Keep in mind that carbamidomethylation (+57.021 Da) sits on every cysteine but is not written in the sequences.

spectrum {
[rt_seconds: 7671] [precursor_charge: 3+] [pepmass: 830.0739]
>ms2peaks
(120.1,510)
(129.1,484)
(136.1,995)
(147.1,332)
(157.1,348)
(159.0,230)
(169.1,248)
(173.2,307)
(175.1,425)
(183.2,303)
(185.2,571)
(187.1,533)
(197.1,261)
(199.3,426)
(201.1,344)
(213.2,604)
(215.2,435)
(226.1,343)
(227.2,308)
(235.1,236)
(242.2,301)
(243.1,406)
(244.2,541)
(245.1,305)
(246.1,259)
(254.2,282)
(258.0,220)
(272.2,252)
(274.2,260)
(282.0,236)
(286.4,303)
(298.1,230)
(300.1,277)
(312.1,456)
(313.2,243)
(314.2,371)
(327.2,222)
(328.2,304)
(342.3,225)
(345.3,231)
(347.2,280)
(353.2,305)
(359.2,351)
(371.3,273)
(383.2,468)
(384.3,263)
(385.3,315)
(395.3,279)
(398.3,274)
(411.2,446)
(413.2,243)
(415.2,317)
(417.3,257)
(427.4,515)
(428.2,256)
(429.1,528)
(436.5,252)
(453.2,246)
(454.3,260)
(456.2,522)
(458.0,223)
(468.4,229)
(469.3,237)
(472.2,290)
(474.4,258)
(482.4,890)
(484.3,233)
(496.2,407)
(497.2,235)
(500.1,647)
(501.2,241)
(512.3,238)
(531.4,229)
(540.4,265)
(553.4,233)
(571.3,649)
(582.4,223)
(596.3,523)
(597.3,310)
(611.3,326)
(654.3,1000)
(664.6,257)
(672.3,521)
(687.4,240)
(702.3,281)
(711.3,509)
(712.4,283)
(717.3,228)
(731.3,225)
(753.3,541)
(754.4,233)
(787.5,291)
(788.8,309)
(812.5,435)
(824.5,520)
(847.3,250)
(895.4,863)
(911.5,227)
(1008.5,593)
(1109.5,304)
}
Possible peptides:
#1 (+26)-VSDTAATVTGYADTTIALDNSTFK | 85%
#2 another sequence or form | 15%
PTMs: an acetaldehyde adduct on the N-terminus | Cleavages seen: 16 of 23 | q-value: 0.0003 | Observed mass: 2487.200 Da
Annotated peaks:
| m/z | ion |
|---|---|
| 120.1 | Imm-F |
| 129.1 | y1-H2O |
| 136.1 | Imm-Y |
| 147.1 | y1 |
| 185.2 | a2 |
| 213.2 | b2 |
| 300.1 | a3 |
| 328.2 | b3 |
| 395.3 | y3 |
| 429.1 | b4 |
| 472.2 | a5 |
| 482.4 | y4 |
| 500.1 | b5 |
| 501.2 | b5 M+1 |
| 571.3 | b6 |
| 582.4 | b12++ |
| 596.3 | y5 |
| 672.3 | b7 |
| 711.3 | y6 |
| 712.4 | y6 M+1 |
| 824.5 | y7 |
| 895.4 | y8 |
| 911.5 | b10-H2O |
| 1008.5 | y9 |
| 1109.5 | y10 |

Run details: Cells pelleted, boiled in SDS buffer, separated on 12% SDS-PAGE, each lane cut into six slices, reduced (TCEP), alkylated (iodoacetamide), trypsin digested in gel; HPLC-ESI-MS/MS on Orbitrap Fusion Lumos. Conditions of this sample: organism: Salmonella enterica serovar Typhimurium; material: cells; medium: M9CA medium with glucose. The digesting enzyme was trypsin. The mass spectrometer used for acquisition was Orbitrap Fusion Lumos. Low-resolution MS/MS; allow 0.5 m/z on fragment masses.